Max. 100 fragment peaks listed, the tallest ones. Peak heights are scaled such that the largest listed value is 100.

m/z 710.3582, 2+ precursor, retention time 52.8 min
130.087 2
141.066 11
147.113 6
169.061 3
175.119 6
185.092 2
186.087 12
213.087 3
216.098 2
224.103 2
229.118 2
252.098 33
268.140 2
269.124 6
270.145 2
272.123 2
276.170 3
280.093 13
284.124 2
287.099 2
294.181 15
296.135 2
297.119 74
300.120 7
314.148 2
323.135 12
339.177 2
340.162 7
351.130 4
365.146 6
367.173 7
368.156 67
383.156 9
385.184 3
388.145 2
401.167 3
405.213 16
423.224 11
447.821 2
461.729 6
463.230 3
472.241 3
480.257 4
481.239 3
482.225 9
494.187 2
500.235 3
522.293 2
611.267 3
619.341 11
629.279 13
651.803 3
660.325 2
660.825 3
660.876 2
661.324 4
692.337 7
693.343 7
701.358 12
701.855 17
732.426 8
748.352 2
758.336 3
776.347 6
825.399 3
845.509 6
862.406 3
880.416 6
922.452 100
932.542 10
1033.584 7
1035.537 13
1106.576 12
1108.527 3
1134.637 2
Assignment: [Carbamidomethyl]-QQAIPDSTVEFK, unlikely
Measured neutral mass: 1418.702 Da
Ions assigned:
* 130.087 = y1-17
* 147.113 = y1
* 185.092 = int. PD-28
* 186.087 = b1
* 213.087 = int. PD
* 229.118 = int. VE
* 276.170 = y2-18
* 294.181 = y2
* 296.135 = b2-18
* 297.119 = b2-17
* 300.120 = int. PDS
* 314.148 = b2
* 367.173 = b3-18
* 368.156 = b3-17
* 385.184 = b3
* 401.167 = int. PDST
* 405.213 = y3-18
* 423.224 = y3
* 461.729 = y8^2+
* 480.257 = b4-18
* 481.239 = b4-17
* 500.235 = int. PDSTV
* 522.293 = y4
* 629.279 = int. PDSTVE
* 692.337 = b6-18
* 693.343 = y6-17
* 701.358 = precursor-18^2+
* 701.855 = precursor-18^2+ isotope
* 825.399 = y7
* 880.416 = b8-18
* 922.452 = y8
* 1035.537 = y9
* 1106.576 = y10
* 1108.527 = b10-18

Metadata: In terms of species, the sample is from Mus musculus. Experimental condition: material: soleus muscle fiber sarcoplasm, laser-microdissected; extract: tryptic digest. Enzymatic digestion was performed using trypsin. These spectra were measured on Q Exactive.